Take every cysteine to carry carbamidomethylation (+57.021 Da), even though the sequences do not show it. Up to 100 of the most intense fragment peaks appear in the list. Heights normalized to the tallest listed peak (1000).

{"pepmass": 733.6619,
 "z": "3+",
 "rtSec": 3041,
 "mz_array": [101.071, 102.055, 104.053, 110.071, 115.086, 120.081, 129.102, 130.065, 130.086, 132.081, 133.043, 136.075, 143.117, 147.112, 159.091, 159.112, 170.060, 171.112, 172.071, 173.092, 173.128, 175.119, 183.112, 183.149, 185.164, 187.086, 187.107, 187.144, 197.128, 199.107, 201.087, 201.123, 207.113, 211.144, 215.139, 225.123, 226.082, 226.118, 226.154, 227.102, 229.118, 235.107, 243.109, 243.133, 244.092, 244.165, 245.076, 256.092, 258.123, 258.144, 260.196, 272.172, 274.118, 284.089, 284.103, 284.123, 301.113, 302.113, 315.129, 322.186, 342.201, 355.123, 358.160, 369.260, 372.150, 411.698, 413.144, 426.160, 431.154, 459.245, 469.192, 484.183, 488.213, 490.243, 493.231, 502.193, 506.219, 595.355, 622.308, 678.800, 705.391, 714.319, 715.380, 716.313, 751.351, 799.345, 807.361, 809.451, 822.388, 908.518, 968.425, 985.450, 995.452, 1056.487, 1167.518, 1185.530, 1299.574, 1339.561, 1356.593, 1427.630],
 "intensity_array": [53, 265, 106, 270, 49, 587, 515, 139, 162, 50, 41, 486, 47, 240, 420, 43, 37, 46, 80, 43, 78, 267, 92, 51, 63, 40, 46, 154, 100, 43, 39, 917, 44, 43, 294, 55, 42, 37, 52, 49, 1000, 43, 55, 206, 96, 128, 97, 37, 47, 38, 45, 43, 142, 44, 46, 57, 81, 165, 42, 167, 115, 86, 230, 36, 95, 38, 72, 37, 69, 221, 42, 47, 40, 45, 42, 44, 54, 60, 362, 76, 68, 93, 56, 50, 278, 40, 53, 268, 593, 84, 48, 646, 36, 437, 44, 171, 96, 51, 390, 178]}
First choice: VELEDWAGNEAYAEYHFR, very strong
Modified residues: none | Calculated monoisotopic mass: 2197.9705 Da | Mass error: -3.0 ppm | Backbone bonds with an ion: 15 of 17 | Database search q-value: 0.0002 | Observed mass: 2197.964 Da
Peak annotations:
102.055,immonium E
110.071,immonium H
120.081,immonium F
136.075,immonium Y
159.091,immonium W
172.071,internal-GN
173.092,internal-EA-CO
175.119,y1
201.087,internal-EA
201.123,a2
207.113,internal-AY-CO
215.139,internal-EL-CO
225.123,internal-EL-H2O
226.082,internal-NE-H2O
229.118,b2
235.107,internal-AY
243.109,internal-AGN
243.133,internal-EL
244.092,internal-NE
245.076,internal-ED
258.123,internal-WA
274.118,internal-DW-CO
301.113,internal-GNE
302.113,internal-DW
315.129,internal-NEA
322.186,y2
342.201,b3
358.160,internal-LED
372.150,internal-AGNE
411.698,y6 2+
413.144,internal-EDW-H2O
431.154,internal-EDW
459.245,y3
493.231,y7 2+
502.193,internal-EDWA
622.308,y4
678.800,y11 2+
714.319,y12 2+
751.351,y5
807.361,y13 2+
822.388,y6
968.425,y7-NH3
985.450,y7
1056.487,y8
1167.518,y9-H2O
1185.530,y9
1299.574,y10
1339.561,y11-NH3
1356.593,y11
1427.630,y12

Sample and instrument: The study's record names Homo sapiens and Mycobacterium tuberculosis H37Rv. Sample conditions: material: exhaled breath condensate; extract: total protein, trypsin digest. Proteins were digested with trypsin. MS/MS acquired on Q Exactive HF-X.